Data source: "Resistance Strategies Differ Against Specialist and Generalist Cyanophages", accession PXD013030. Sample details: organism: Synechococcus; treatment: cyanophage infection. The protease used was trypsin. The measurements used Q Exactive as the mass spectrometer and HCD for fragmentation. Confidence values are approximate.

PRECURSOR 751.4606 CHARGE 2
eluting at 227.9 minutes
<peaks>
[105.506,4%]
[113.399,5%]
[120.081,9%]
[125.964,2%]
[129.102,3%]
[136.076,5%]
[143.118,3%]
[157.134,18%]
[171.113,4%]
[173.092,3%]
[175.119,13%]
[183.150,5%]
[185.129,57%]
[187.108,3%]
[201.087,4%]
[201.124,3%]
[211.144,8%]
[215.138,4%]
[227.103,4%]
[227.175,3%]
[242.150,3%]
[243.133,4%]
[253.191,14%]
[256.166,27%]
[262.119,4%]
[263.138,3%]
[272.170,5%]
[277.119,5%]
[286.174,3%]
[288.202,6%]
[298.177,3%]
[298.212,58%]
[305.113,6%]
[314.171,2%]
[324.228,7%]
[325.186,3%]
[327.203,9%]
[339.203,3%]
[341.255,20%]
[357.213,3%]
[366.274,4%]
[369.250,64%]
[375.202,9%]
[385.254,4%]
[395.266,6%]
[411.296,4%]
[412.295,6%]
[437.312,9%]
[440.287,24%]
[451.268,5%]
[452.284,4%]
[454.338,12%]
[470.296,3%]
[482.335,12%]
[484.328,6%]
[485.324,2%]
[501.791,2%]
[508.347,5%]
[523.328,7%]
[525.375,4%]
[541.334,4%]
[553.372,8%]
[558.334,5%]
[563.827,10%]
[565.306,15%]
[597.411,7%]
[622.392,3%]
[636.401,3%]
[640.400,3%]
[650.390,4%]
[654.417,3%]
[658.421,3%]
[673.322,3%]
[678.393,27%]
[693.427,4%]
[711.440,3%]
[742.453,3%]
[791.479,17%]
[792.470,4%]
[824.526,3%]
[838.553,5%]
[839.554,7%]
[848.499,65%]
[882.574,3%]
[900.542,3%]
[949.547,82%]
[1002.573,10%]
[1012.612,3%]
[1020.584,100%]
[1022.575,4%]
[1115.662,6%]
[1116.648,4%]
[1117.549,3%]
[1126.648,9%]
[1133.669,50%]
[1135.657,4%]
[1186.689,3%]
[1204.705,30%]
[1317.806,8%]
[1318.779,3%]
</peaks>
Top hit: LALALATGILNYLR
Chance of being right: 99%
Formula: C70H120N18O18; Monoisotopic mass: 1500.9028 Da; Precursor mass error: +2.6 ppm; Matched intensity: 71%
Interpreted peaks: 175.119 = y1 | 288.202 = y2 | 451.268 = y3 | 565.306 = y4 | 678.393 = y5 | 791.479 = y6 | 848.499 = y7 | 949.547 = y8 | 1020.584 = y9 | 1133.669 = y10 | 1204.705 = y11 | 185.129 = b2 | 298.212 = b3 | 369.250 = b4 | 482.335 = b5 | 553.372 = b6 | 654.417 = b7 | 711.440 = b8 | 824.526 = b9 | 1002.573 = y9-H2O | 501.791 = y9-H2O(2+) | 1115.662 = y10-H2O | 1116.648 = y10-NH3 | 558.334 = y10-H2O(2+) | 1186.689 = y11-H2O | 650.390 = y12-H2O(2+) | 693.427 = b8-H2O | 157.134 = a2 | 341.255 = a4 | 454.338 = a5 | 525.375 = a6 | 742.453 = precursor-H2O(2+) | 143.118 = GI-CO internal | 171.113 = GI internal | 173.092 = AT internal | 227.175 = IL internal | 256.166 = ALA internal | 286.174 = LAT internal | 357.213 = ALAT internal | 136.076 = Y immonium